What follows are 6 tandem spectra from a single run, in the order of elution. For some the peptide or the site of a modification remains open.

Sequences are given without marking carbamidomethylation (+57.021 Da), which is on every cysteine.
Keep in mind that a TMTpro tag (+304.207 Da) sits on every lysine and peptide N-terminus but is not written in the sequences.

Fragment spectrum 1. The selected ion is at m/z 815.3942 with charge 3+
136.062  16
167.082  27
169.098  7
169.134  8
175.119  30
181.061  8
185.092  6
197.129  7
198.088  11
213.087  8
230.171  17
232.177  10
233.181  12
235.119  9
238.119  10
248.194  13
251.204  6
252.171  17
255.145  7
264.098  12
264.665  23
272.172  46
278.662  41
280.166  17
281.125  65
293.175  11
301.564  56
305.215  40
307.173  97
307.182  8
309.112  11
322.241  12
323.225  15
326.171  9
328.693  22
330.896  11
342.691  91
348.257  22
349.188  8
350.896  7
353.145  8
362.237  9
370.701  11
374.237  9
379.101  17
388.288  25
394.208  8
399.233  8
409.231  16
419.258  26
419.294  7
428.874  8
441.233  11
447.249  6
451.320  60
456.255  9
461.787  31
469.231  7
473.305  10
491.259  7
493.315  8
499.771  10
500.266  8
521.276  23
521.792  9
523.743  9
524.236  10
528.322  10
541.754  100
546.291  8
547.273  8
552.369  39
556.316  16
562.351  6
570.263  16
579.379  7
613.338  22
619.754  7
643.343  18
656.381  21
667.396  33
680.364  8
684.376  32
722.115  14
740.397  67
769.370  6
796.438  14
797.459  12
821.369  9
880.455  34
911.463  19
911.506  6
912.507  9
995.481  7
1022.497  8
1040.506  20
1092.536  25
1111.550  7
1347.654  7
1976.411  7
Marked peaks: y1 175.12, y2 272.17, y3 409.23, y4 546.29, y5 643.34, y6 740.40, y6 2+ 370.70, b1 362.24, b2 419.26, b3 556.32, b3 2+ 278.66, b4 613.34, b4 2+ 307.17, b5 684.38, b5 2+ 342.69, b6 797.46, b6 2+ 399.23, b7 911.51, b7 2+ 456.26, b8 2+ 499.77, y2-NH3 255.15, y8-H3PO4 880.46, y9-H3PO4 995.48, y10-H3PO4 1092.54, y13-H3PO4 1347.65, b7-H2O 2+ 447.25, b8-NH3 2+ 491.26, a3 528.32, a5 656.38, internal-PPHH 469.23, intact tag 305.22, b7 iso1 912.51
Candidate: GGHGAINSPSAPDAS[+79.9663]PPHHPR at M+1 (confidence 99%)
Mods: phosphorylation on S15
Bond coverage: 14 of 20
Source protein: non-specific serine/threonine protein kinase (Lmtk3, A0A3B2WCD2)
Residues the ladder does not order: P9-S15

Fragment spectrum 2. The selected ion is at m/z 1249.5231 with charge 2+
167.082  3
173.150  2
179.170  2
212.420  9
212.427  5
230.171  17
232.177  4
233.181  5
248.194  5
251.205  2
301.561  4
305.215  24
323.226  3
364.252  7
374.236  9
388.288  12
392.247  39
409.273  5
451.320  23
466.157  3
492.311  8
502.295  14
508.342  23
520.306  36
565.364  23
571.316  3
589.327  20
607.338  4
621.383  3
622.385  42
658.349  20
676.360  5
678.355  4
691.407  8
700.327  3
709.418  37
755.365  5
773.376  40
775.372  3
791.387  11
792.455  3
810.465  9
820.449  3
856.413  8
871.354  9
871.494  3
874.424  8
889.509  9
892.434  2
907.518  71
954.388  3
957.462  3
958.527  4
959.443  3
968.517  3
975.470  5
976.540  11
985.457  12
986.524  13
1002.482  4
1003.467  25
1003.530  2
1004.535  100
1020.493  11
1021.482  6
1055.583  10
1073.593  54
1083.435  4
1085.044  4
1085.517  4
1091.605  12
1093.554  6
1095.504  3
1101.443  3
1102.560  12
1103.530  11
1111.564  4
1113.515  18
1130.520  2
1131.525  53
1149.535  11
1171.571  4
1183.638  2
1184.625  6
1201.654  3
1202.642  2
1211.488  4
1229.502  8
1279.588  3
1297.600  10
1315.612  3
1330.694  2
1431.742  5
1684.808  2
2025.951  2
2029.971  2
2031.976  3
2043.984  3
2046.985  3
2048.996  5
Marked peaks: y1 451.32, y2 508.34, y3 565.36, y4 622.39, y5 709.42, y6 810.47, y7 907.52, y9 1171.57, b1 392.25, b2 520.31, b3 607.34, y5-H2O 691.41, y6-H2O 792.46, y7-H2O 889.51, y8-H3PO4 976.54, y9-H3PO4 1073.59, y10-H3PO4 1201.65, y11-H3PO4 1330.69, b2-H2O 502.30, b3-H2O 589.33, b4-H3PO4 676.36, b5-H3PO4 791.39, b5-H2O 871.35, b7-H3PO4 1101.44, b8-H3PO4 1229.50, a1 364.25, a2 492.31, intact tag 305.22
Candidate: SQSS[+79.9663]DT[+79.9663]EQPS[+79.9663]PTSGGGK (confidence 85%) / SQS[+79.9663]SDT[+79.9663]EQPS[+79.9663]PTSGGGK (confidence 10%)
Mods: phosphorylation on S4, phosphorylation on T6 and phosphorylation on S10
Bond coverage: 11 of 16
Source protein: Eukaryotic translation initiation factor 4B (Eif4b, Q8BGD9)
Residues the ladder does not order: S4-Q8, P9-S10

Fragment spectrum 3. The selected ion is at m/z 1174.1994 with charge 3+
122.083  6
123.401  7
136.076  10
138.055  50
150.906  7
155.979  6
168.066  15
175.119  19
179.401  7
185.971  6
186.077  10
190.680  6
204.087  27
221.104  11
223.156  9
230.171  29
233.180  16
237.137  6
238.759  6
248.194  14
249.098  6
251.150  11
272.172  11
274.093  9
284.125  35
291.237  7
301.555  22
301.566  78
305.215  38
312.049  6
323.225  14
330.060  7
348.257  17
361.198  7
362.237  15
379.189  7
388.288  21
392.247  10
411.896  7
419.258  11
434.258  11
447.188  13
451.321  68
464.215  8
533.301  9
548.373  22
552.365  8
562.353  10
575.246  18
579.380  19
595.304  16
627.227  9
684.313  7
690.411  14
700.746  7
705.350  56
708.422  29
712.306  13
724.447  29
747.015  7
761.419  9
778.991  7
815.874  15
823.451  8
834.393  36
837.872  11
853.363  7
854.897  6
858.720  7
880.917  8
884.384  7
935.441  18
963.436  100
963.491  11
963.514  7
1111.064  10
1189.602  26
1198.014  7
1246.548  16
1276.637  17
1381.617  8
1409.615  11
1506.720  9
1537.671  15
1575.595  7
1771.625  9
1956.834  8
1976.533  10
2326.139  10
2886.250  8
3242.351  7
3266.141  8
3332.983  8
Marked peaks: y1 451.32, y2 579.38, y3 708.42, y4 823.45, b1 362.24, b2 419.26, b4 533.30, b6 705.35, b7 834.39, b8 963.44, b11 1246.55, b12 1409.62, b13 1537.67, b14 2+ 837.87, y2-NH3 562.35, y3-H2O 690.41, y6-H3PO4 963.51, y8-H3PO4 1189.60, y8-H3PO4 2+ 595.30, y9-H3PO4 1276.64, y11-H3PO4 1506.72, a8 935.44, a12 1381.62, internal-EPG 284.13, internal-PGEY 447.19, internal-PGEYQ 575.25, internal-PGEYQH 712.31, Imm-Y 136.08, intact tag 305.22
Candidate: GGGGGDEEPGEYQHIQTESPES[+79.9663]ADEQK at M+1 (confidence 99%)
Mods: phosphorylation on S22
Bond coverage: 14 of 26
Source protein: A-kinase anchor protein 12 (Akap12, Q9WTQ5)
Residues the ladder does not order: G5-D6, P9-E11, I15-A23

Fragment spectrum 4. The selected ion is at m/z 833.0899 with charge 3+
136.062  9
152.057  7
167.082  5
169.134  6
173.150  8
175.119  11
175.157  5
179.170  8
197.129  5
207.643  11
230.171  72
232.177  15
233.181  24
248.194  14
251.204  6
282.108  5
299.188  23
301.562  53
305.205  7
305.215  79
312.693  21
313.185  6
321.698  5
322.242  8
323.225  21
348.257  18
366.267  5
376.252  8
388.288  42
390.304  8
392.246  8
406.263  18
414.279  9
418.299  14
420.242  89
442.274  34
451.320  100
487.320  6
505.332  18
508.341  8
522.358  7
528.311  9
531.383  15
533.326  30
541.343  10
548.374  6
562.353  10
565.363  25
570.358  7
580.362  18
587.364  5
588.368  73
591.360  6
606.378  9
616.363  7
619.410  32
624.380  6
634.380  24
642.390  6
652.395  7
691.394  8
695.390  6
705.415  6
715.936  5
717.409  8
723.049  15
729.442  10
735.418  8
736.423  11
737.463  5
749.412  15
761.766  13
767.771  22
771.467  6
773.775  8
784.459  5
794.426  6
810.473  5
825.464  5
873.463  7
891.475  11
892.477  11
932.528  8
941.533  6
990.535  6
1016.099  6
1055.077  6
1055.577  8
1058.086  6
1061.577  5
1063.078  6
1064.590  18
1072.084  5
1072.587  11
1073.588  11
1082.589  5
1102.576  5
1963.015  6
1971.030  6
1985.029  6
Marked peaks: y1 451.32, y2 508.34, y3 565.36, b1 420.24, b2 533.33, b3 634.38, b4 735.42, y5-H3PO4 749.41, y6-H3PO4 2+ 591.36, y8-H3PO4 2+ 705.42, b3-H2O 616.36, b4-H2O 717.41, b6-H3PO4 891.48, b7-H3PO4 990.54, a1 392.25, a2 505.33, a3 606.38, intact tag 305.22, b4 iso1 736.42, b6-H3PO4 iso1 892.48
Candidate: DLTTSS[+79.9663]VEKDS[+79.9663]GGK at M+1 (confidence 45%) / DLTTS[+79.9663]SVEKDS[+79.9663]GGK at M+1 (confidence 40%) / DLT[+79.9663]TSSVEKDS[+79.9663]GGK at M+1 (confidence 10%)
Source protein: Microtubule-associated protein 1B (Map1b, P14873)

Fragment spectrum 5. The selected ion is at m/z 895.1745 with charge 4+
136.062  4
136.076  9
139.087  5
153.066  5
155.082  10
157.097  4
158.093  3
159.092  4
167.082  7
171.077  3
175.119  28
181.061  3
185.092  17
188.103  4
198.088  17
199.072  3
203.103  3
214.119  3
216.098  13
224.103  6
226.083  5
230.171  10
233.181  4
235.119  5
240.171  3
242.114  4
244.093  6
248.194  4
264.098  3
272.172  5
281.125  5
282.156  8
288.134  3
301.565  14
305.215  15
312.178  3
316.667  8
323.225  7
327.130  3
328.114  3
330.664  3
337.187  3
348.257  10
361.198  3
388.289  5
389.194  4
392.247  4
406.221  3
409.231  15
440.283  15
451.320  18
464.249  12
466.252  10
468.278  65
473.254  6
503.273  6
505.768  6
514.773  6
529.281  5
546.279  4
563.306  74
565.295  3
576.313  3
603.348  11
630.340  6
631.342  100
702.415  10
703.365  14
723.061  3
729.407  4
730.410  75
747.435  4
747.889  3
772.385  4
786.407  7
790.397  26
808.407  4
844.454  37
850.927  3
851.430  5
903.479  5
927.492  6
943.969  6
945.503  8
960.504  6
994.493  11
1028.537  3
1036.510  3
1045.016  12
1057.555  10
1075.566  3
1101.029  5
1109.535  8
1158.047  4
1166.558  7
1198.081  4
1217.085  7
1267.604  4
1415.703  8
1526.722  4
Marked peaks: y1 175.12, y2 312.18, y3 409.23, y4 466.25, y5 563.31, y5 2+ 282.16, b1 468.28, b2 631.34, b3 730.41, b4 844.45, b5 945.50, y1-NH3 158.09, y5-NH3 546.28, y6-H3PO4 2+ 316.67, y7-H3PO4 703.37, y8-H3PO4 790.40, y9-H3PO4 903.48, y10-H3PO4 960.50, y11-H3PO4 1057.56, y11-H3PO4 2+ 529.28, y15-H3PO4 1415.70, y16-H3PO4 2+ 786.41, y17-H3PO4 2+ 850.93, y18-H3PO4 2+ 943.97, y19-H3PO4 2+ 994.49, y20-H3PO4 2+ 1045.02, y21-H3PO4 2+ 1109.54, y22-H3PO4 2+ 1166.56, y23-H3PO4 2+ 1217.09, y24-H3PO4 2+ 1267.60, b5-H2O 927.49, b6-H2O 1028.54, a1 440.28, a2 603.35, a3 702.42, internal-PG 155.08, internal-PS-CO 157.10, internal-PS-H2O 167.08, internal-PS 185.09, internal-NT-CO 188.10, internal-NT-H2O 198.09, internal-TT 203.10, internal-VN 214.12, internal-NT 216.10, internal-SPG-H2O 224.10, internal-NE-H2O 226.08, internal-PH 235.12, internal-SPG 242.11, internal-NE 244.09, internal-TW 288.13, internal-PGPH 389.19, Imm-Y 136.08, Imm-W 159.09, intact tag 305.22, y17-H3PO4 2+ iso1 851.43
Candidate: YYVNTTTNETTWERPSSSPGISAS[+79.9663]PGPHR at M+1 (confidence 99%)
Mods: phosphorylation on S24
Bond coverage: 10 of 28
Source protein: Growth arrest-specific protein 7 (Gas7, F6QB26)
Residues the ladder does not order: T6-S24

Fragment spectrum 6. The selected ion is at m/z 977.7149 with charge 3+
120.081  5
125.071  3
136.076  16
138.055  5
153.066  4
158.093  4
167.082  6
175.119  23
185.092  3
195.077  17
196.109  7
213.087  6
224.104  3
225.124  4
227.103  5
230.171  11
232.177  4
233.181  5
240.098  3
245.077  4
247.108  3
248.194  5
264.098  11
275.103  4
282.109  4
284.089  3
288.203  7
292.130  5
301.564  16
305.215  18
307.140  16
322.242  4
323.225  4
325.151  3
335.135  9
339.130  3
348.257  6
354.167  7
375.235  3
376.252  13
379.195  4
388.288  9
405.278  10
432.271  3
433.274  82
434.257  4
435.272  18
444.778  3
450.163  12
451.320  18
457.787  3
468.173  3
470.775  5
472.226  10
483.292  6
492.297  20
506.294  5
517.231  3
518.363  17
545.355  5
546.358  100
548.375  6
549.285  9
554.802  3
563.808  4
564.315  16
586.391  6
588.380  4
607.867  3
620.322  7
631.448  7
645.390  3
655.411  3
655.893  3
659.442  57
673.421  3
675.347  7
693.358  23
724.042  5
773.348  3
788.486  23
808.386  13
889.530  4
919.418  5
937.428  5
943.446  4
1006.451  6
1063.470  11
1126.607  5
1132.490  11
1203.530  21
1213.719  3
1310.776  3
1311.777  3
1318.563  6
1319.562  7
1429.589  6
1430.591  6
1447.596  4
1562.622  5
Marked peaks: y1 175.12, y2 288.20, y3 435.27, y4 564.32, y5 693.36, y6 808.39, y7 937.43, b1 433.27, b2 546.36, b3 659.44, b4 788.49, y1-NH3 158.09, y5-H2O 675.35, y7-H2O 919.42, y8-H3PO4 1006.45, y9-H3PO4 1063.47, a1 405.28, a2 518.36, a3 631.45, internal-DE 245.08, Imm-F 120.08, intact tag 305.22
Candidate: QIIEM[+15.9949]S[+79.9663]ADEDAS[+79.9663]GS[+79.9663]EDEEFIR (confidence 85%) / something unlisted (confidence 15%)
Mods: oxidation on M5, phosphorylation on S6, phosphorylation on S12 and phosphorylation on S14
Bond coverage: 11 of 20
Source protein: Protein piccolo (Pclo, Q9QYX7)
Residues the ladder does not order: M5-S14

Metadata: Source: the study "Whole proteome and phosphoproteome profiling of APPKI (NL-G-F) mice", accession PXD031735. Taxonomy: Mus musculus. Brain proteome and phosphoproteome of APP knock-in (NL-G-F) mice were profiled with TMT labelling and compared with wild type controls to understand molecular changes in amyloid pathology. Conditions of this sample: material: brain. Proteolysis was carried out with trypsin. Instrument = Q Exactive HF; fragmentation = HCD.